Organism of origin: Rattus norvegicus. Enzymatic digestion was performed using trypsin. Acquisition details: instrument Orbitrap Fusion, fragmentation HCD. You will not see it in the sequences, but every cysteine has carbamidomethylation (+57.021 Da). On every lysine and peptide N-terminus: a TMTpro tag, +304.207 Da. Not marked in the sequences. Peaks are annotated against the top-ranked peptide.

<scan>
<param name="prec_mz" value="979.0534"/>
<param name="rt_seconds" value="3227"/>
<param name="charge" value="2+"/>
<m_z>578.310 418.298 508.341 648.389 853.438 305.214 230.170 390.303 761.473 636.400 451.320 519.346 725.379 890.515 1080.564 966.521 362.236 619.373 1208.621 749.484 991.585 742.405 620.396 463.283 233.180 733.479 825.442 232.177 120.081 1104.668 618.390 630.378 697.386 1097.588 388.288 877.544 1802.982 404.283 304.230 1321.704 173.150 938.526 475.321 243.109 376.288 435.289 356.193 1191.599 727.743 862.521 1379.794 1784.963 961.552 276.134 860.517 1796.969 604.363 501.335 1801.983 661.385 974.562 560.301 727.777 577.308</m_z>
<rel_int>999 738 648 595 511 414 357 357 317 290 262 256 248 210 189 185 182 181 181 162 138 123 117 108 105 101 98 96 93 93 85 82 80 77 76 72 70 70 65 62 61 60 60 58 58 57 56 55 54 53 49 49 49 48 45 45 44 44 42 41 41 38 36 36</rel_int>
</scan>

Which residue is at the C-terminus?
Lysine, i.e. K.

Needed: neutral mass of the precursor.
Subtract 1.00728 from the m/z and multiply the result by 2: 1956.092 Da.

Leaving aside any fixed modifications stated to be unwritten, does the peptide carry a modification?
The answer is no.

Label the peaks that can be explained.
451.320 → y1+
508.341 → y2+
636.400 → y3+
749.484 → y4+
877.544 → y5+
991.585 → y6+
1104.668 → y7+
1379.794 → y9+
362.236 → b1+
463.283 → b2+
578.310 → b3+
725.379 → b4+
853.438 → b5+
966.521 → b6+
1080.564 → b7+
1208.621 → b8+
1321.704 → b9+
618.390 → y3-H2O+
619.373 → y3-NH3+
860.517 → y5-NH3+
974.562 → y6-NH3+
560.301 → b3-H2O+
1191.599 → b8-NH3+
435.289 → a2+
697.386 → a4+
825.442 → a5+
938.526 → a6+
243.109 → int NQ
276.134 → int FQ
356.193 → int QLN
120.081 → immonium F
305.214 → cleaved tag

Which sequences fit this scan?
GTDFQLNQLQGK [99%]

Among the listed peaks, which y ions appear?
y1, y2, y3, y4, y5, y6, y7 and y9.

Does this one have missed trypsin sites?
No.